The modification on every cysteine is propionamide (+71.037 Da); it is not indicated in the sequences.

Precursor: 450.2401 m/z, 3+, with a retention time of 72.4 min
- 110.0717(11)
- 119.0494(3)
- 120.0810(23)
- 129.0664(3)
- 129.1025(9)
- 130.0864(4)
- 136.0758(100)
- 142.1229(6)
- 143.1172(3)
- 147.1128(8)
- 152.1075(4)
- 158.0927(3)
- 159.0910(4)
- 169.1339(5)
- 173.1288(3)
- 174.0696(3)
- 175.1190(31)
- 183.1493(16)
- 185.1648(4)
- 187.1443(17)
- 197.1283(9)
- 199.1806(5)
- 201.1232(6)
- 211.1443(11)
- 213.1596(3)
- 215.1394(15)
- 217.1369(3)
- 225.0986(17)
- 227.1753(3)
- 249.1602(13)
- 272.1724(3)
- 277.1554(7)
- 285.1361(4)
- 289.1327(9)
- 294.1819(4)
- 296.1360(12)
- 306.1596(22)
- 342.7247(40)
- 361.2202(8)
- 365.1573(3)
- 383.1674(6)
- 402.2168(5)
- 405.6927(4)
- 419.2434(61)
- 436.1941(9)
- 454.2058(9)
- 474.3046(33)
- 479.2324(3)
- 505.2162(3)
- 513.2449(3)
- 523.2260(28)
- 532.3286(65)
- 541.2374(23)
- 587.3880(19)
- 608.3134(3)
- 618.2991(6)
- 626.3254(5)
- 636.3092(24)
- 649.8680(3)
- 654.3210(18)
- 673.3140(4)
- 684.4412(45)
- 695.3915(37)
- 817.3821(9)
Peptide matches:
1) SHASASLYLLMR (99%)
PTMs: none; Chemical formula: C59H97N17O17S; Bond coverage: 10 of 11; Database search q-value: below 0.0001; Source protein: Dedicator of cytokinesis protein 7 (DOCK7, Q96N67); Protein's organism: Homo sapiens; Precursor neutral mass: 1347.698 Da
Peak assignments: 110.0717 is imm H, 136.0758 is imm Y, 158.0927 is y1-17, 173.1288 is internal-SL-28, 175.1190 is y1, 199.1806 is internal-LL-28, 201.1232 is internal-SL, 225.0986 is b2, 227.1753 is internal-LL, 249.1602 is internal-LY-28, 277.1554 is internal-LY, 289.1327 is y2-17, 296.1360 is b3, 306.1596 is y2, 365.1573 is b4-18, 383.1674 is b4, 402.2168 is y3-17, 419.2434 is y3, 436.1941 is b5-18, 454.2058 is b5, 513.2449 is a6, 523.2260 is b6-18, 532.3286 is y4, 541.2374 is b6, 626.3254 is a7, 636.3092 is b7-18, 654.3210 is b7, 695.3915 is y5, 817.3821 is b8

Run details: Sample source (organism): Homo sapiens. The digesting enzyme was trypsin. Peptides were fragmented with HCD and the spectra were recorded on Q Exactive HF.